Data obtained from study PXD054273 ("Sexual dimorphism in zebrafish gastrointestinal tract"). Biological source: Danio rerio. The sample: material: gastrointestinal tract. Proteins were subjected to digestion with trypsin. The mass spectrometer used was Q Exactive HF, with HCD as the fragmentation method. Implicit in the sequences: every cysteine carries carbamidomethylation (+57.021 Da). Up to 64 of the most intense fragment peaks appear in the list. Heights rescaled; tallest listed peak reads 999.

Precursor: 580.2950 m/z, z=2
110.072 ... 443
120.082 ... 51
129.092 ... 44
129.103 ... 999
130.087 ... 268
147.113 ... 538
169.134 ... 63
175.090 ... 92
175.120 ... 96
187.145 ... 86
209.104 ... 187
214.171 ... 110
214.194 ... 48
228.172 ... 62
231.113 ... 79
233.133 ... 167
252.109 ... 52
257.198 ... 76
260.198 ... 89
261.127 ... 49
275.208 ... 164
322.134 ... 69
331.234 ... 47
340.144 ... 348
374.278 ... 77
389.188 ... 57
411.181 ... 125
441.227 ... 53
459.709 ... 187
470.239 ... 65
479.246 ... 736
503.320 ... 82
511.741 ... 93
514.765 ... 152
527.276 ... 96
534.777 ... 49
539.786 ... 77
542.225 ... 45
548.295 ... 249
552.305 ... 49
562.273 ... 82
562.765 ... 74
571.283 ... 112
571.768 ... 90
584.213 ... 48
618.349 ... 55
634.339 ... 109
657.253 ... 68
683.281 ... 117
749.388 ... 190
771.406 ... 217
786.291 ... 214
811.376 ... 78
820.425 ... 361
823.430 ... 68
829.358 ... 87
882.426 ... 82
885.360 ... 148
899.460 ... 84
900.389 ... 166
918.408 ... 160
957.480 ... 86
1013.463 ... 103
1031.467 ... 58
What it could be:
* M[Oxidation]LQHSSEALK 0.99
Modified residues: oxidation on M1; Calculated monoisotopic mass: 1158.5703 Da; Intensity explained: 42%; Protein: Tetraspanin-31 (tspan31, Q7ZUB3); Precursor neutral mass: 1158.575 Da
Assignments:
* 147.113 = y1
* 260.198 = y2
* 331.234 = y3
* 634.339 = y6
* 771.406 = y7
* 899.460 = y8
* 261.127 = b2
* 389.188 = b3
* 829.358 = b7
* 900.389 = b8
* 129.103 = y1-H2O
* 130.087 = y1-NH3
* 882.426 = y8-NH3
* 441.227 = y8-H2O 2+
* 683.281 = b6-NH3
* 233.133 = a2
* 548.295 = p-CH4SO 2+
* 571.283 = p-H2O 2+
* 110.072 = imm(H)
Apparently also in the isolation window: MAHAMDEVKK [z=2] - y2 275.208, b3 340.144, y3 374.278, b4 411.181, y4 503.320, b5 542.225, y5 618.349, b6 657.253, y6 749.388, b7 786.291, y7 820.425, b8 885.360, y8 957.480, b9 1013.463